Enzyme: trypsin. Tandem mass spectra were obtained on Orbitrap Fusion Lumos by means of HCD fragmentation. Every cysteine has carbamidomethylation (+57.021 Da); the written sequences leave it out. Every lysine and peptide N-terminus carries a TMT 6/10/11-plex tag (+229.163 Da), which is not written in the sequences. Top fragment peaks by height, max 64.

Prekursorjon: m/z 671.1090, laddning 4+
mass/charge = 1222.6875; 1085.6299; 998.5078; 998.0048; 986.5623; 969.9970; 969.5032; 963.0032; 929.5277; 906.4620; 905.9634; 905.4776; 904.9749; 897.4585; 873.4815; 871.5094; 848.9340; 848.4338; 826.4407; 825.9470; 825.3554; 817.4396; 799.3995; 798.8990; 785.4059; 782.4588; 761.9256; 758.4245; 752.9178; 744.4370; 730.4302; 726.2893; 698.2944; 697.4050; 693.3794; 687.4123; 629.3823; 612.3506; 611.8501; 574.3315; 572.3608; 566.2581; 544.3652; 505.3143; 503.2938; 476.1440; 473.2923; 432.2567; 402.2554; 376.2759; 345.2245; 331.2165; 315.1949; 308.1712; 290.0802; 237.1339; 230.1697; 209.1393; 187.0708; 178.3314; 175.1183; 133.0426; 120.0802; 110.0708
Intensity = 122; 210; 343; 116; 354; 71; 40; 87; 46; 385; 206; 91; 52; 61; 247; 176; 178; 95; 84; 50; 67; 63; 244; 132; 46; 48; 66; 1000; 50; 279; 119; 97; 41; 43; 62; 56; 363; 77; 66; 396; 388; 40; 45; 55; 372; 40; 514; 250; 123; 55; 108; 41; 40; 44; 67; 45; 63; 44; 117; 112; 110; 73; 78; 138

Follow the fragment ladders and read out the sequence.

The neutral mass of the precursor (m/z 671.1090, 4+) is 2680.407 Da.

Stepping through the y ions from the C-terminus, beginning from water plus a proton (19.018):
y1 175.1183: +156.1005 = R
y3 345.2245: +170.1062 = possibly A + V, or G + L/I
y4 432.2567: +87.0322 = S
y5 503.2938: +71.0371 = A
y6 574.3315: +71.0377 = A
y7 687.4123: +113.0808 = L/I
y8 744.4370: +57.0247 = G
y9 873.4815: +129.0445 = E
y10 986.5623: +113.0808 = L/I
y11 1085.6299: +99.0676 = V
y12 1222.6875: +137.0576 = H
Last y ion to whole peptide (MH+): 1458.73 = an open gap

b ladder, starting at 1.007 for a proton, read from the N-terminus:
b1 331.2165: +330.2092 = T with the terminal +229.16
b2 402.2554: +71.0389 = A
b3 473.2923: +71.0369 = A
b4 572.3608: +99.0685 = V
b5 629.3823: +57.0215 = G
b6 758.4245: +129.0422 = E
b7 871.5094: +113.0849 = L/I

From b 871.5094, y 1222.6875 and the neutral mass: 588.22 = an open gap

So far the sequence reads TAAVGEL{588.22}HVLEGLAAS{170.1062}R, with masses in place of the unread parts. L is written for L/I.

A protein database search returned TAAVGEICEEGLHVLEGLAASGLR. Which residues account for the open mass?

The gap of 588.22 is C[+57.0215]EEGL, calculated 588.221.
The gap of 170.1062 is GL, calculated 170.106.
Whole peptide: calculated 2680.406 Da, measured 2680.407.

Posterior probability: 99%
Ion assignments: 758.4245 b6, 473.2923 b3, 574.3315 y6, 572.3608 b4, 906.4620 y17++ 13C, 503.2938 y5, 629.3823 b5, 986.5623 y10, 744.4370 y8, 432.2567 y4, 873.4815 y9, 799.3995 b13++ 13C, 1085.6299 y11, 905.9634 y17++, 848.9340 b14++ 13C, 871.5094 b7, 110.0708 immonium H, 798.8990 b13++, 402.2554 b2, 1222.6875 y12, 730.4302 a6, 187.0708 int. GE, 998.0048 b17++, 175.1183 y1, 345.2245 y3, 848.4338 b14++, 905.4776 b15++ 13C, 612.3506 y12++ 13C, 133.0426 immonium C(cam), 969.9970 b16++ 13C, 290.0802 int. CE, 611.8501 y12++, 230.1697 tag ion, 687.4123 y7, 904.9749 b15++, 825.9470 y16++, 237.1339 int. HV, 544.3652 a4, 209.1393 int. HV-CO, 308.1712 int. GLH, 331.2165 b1, 969.5032 b16++, 476.1440 int. CEEG